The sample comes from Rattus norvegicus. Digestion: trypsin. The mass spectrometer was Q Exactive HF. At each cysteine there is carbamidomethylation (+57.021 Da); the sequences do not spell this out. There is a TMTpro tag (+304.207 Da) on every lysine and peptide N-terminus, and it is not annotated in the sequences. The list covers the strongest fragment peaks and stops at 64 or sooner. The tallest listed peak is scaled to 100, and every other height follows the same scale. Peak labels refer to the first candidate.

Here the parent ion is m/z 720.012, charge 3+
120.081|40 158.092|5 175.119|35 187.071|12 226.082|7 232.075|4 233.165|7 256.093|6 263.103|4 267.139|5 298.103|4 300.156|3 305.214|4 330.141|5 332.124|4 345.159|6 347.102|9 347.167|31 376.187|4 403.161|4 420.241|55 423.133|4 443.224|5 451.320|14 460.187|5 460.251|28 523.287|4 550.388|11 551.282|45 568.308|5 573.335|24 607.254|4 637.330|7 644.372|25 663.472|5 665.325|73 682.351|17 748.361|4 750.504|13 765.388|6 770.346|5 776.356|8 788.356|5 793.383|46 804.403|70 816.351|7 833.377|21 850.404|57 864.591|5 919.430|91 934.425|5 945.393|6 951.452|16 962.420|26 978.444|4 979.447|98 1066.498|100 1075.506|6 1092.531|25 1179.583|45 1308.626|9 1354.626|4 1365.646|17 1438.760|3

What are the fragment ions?
immonium F at 120.081; y1-NH3 at 158.092; y1 at 175.119; int. GE at 187.071; int. CA at 232.075; int. FD at 263.103; int. GEL at 300.156; cleaved tag at 305.214; y3-NH3 at 330.141; int. CAL at 345.159; int. DCA at 347.102; y3 at 347.167; int. LFD at 376.187; b1 at 420.241; int. FDC at 423.133; y4-NH3 at 443.224; int. DCAL at 460.187; y4 at 460.251; a2 at 523.287; b2 at 551.282; y5 at 573.335; a3 at 637.330; y6 at 644.372; b3 at 665.325; a4 at 765.388; b4-NH3 at 776.356; b4 at 793.383; y7 at 804.403; b5-NH3 at 833.377; b5 at 850.404; y8 at 919.430; a6 at 951.452; b6-NH3 at 962.420; b6 at 979.447; y9 at 1066.498; b7-NH3 at 1075.506; b7 at 1092.531; y10 at 1179.583; y11 at 1308.626; b9 at 1354.626; y12 at 1365.646

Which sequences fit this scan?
{"DMNQGELFDCALLGDR": "secure"}

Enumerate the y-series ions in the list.
y1, y3, y4, y5, y6, y7, y8, y9, y10, y11 and y12.